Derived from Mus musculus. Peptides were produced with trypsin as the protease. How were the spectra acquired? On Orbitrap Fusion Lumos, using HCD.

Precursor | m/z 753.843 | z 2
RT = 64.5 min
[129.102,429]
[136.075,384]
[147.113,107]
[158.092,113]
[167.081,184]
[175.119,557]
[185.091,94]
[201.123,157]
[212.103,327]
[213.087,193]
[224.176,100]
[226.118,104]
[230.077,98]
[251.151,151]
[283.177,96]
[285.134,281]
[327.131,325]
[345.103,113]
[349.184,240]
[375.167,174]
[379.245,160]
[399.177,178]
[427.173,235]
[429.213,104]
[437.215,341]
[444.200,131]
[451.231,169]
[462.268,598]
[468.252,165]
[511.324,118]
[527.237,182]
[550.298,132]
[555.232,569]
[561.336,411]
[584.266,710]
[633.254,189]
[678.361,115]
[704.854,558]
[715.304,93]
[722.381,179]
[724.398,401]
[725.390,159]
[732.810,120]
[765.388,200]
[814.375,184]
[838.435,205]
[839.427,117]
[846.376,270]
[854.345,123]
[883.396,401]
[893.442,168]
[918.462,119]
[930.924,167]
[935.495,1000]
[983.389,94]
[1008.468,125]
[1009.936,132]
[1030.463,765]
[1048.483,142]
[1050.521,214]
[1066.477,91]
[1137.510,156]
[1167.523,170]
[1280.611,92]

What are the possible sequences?
KLHFS(+79.97)VYDFDR
Chance of being right: 0.99

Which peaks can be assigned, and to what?
175.119 → y1 +R
437.215 → y3 +FD
715.304 → y5 +YD
814.375 → y6 +V
633.254 → y9^2 +HFS(+79.97)
379.245 → b3 +KLH
158.092 → y1-NH3
399.177 → y6-NH3^2
883.396 → y7-H3PO4
1030.463 → y8-H3PO4
1167.523 → y9-H3PO4
584.266 → y9-H3PO4^2
1280.611 → y10-H3PO4
224.176 → b2-H2O
704.854 → precursor-H3PO4^2
136.075 → imm(Y)

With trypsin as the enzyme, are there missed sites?
1, located after K1.